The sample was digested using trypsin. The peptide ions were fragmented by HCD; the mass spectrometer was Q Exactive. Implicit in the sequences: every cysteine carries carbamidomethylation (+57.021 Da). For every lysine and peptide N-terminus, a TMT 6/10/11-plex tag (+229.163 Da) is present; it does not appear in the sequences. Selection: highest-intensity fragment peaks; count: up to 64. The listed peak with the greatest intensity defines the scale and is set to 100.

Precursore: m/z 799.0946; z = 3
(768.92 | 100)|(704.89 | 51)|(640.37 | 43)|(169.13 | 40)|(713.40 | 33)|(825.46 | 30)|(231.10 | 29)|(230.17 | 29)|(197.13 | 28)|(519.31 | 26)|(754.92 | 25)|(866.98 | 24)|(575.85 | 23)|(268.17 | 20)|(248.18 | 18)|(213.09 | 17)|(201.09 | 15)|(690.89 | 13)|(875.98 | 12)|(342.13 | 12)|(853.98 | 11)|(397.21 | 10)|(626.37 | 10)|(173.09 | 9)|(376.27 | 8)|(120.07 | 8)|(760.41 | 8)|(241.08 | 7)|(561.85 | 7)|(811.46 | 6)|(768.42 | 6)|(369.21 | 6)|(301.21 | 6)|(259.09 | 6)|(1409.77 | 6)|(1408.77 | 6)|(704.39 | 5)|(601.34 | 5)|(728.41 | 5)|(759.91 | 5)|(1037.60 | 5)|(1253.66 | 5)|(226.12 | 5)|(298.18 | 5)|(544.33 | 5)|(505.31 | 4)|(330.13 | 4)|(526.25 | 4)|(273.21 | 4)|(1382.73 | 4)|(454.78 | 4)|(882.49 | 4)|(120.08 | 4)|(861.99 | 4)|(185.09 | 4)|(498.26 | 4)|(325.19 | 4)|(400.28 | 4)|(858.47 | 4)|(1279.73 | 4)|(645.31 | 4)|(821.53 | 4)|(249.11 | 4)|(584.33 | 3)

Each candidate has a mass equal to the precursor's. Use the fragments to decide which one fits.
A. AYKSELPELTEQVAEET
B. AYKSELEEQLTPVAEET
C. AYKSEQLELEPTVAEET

Answer B: AYKSELEEQLTPVAEET. b and y ions with a match: 8 for A, 16 for B and 9 for C.

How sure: 0.99
Assignments:
y1: 120.07
int(PV-CO): 169.13
int(AE-CO): 173.09
int(PV): 197.13
int(AE): 201.09
tag ion: 230.17
y2-H2O: 231.10
int(EE-H2O): 241.08
y2: 249.11
int(EE): 259.09
int(PVA): 268.17
a1: 273.21
int(TPV): 298.18
b1: 301.21
int(AEE): 330.13
int(TPVA): 369.21
int(PVAE): 397.21
b4^2: 454.78
b5^2: 519.31
int(PVAEE): 526.25
b6^2: 575.85
b7^2: 640.37
y6: 645.31
b8^2: 704.89
b9-H2O^2: 759.91
b9-H2O^2 13C: 760.41
b9^2: 768.92
b3: 821.53
b10^2: 825.46
b11-H2O^2: 866.98
b11^2: 875.98
b5: 1037.60
b7: 1279.73
b8: 1408.77
b8 13C: 1409.77